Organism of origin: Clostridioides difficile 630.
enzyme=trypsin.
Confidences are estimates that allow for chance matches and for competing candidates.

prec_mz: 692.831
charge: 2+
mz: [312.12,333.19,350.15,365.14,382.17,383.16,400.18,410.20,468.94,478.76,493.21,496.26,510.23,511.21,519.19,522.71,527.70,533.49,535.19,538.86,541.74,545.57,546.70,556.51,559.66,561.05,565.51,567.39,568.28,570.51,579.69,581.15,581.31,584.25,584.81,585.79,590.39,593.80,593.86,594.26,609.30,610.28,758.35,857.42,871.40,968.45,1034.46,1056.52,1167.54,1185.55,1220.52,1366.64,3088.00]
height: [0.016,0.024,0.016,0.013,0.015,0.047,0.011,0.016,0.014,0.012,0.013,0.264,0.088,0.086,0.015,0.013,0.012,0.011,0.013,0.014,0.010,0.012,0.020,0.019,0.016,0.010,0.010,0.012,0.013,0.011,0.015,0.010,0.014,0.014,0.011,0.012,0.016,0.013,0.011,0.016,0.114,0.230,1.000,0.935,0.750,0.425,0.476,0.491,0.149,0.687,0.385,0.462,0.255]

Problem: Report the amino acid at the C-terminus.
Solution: Lysine (K)

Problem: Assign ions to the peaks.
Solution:
333.19  y2 +WK
496.26  y3 +Y
758.35  y5 +FD
857.42  y6 +V
1056.52  y8 +AQ
1185.55  y9 +E
400.18  b4
594.26  y4-NH3
968.45  y7-NH3
1167.54  y9-H2O
312.12  b3-NH3
382.17  b4-H2O
383.16  b4-NH3
510.23  b5-H2O
511.21  b5-NH3
609.30  b6-H2O
610.28  b6-NH3
871.40  b8-H2O
1034.46  b9-H2O
350.15  internal YW

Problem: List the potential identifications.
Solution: QAEAQVFDYWK
Probability: 99%
Alternative assignments: none

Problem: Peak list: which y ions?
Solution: y2, y3, y5, y6, y8 and y9.

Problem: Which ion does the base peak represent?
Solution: The annotation at m/z 758.35 is y5, which stands for the last 5 residues (FDYWK), charge 1+.